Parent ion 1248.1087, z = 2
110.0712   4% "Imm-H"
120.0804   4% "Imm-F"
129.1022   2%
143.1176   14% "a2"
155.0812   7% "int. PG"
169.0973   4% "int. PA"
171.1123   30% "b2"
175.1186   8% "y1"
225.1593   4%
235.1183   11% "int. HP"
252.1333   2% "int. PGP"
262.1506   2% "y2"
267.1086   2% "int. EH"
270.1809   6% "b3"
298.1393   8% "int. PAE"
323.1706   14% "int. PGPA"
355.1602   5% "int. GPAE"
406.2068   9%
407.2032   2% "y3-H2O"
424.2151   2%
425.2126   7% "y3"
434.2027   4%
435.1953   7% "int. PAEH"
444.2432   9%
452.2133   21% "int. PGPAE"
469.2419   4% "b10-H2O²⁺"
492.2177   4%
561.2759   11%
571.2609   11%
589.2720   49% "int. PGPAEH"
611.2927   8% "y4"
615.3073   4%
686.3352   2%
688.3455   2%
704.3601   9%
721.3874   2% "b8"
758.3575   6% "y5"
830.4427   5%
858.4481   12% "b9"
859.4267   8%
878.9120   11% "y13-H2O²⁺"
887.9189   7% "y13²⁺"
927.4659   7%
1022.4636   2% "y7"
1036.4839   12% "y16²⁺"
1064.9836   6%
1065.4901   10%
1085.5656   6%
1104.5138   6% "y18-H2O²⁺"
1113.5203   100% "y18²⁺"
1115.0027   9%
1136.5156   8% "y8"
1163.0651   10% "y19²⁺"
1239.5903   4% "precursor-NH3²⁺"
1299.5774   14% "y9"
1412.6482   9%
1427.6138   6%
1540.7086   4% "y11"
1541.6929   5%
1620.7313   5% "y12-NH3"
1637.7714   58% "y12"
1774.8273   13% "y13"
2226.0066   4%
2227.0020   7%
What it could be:
1) AVVPGPAEHPLQYNYTFWYSR	99%
Theoretical neutral mass: 2494.2070 Da; Precursor error: -1.7 ppm; Source protein: Eukaryotic translation initiation factor 4E type 2 (EIF4E2, O60573); Protein positions: 46-66; Species: Homo sapiens; Measured neutral mass: 2494.203 Da; Order not fixed by the main ion series: A1-V2, P4-G5, P6-E8, L11-Q12, Y15-T16

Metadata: Material from Homo sapiens was analysed. Sample details: run type: fraction series; strain: MHCC97H; material: cells; health: hepatocellular carcinoma; method: Q Exactive, data-dependent LC-MS/MS. Fragmentation used: HCD.